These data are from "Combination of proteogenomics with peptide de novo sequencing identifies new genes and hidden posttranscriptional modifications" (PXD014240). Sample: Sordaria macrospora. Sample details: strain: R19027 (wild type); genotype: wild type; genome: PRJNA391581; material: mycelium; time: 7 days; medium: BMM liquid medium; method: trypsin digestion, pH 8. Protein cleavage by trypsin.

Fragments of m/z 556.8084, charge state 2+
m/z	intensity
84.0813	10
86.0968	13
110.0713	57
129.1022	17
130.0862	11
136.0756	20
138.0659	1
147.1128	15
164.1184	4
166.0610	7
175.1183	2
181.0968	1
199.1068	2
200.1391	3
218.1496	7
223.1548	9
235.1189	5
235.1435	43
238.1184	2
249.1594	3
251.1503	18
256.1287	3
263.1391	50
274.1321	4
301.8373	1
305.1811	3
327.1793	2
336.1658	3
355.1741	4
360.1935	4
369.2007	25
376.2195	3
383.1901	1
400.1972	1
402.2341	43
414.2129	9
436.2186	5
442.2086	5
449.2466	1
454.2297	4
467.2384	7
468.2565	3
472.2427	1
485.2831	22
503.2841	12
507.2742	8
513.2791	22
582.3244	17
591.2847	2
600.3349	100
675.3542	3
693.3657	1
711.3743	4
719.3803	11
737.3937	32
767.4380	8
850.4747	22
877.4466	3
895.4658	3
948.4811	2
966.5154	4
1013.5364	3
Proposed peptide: VYIHPTPSAK, very strong, 99%
Error: -0.3 ppm; Share of listed intensity explained: 90%
Peak identities:
  147.11 y1
  218.15 y2
  305.18 y3
  402.23 y4
  503.28 y5
  600.33 y6
  737.39 y7
  369.20 y7²⁺
  850.47 y8
  1013.54 y9
  507.27 y9²⁺
  263.14 b2
  376.22 b3
  513.28 b4
  711.37 b6
  895.47 b8
  129.10 y1-H2O
  130.09 y1-NH3
  200.14 y2-H2O
  582.32 y6-H2O
  719.38 y7-H2O
  360.19 y7-H2O²⁺
  693.37 b6-H2O
  877.45 b8-H2O
  235.14 a2
  485.28 a4
  181.10 int(PT-H2O)
  199.11 int(PT)
  223.15 int(IH-CO)
  235.12 int(HP)
  238.12 int(PSA-H2O)
  251.15 int(IH)
  256.13 int(PSA)
  336.17 int(HPT)
  383.19 int(PTPS)
  414.21 int(YIH)
  449.25 int(IHPT)
  454.23 int(PTPSA)
  84.08 imm. K-NH3
  86.10 imm. L/I
  110.07 imm. H
  136.08 imm. Y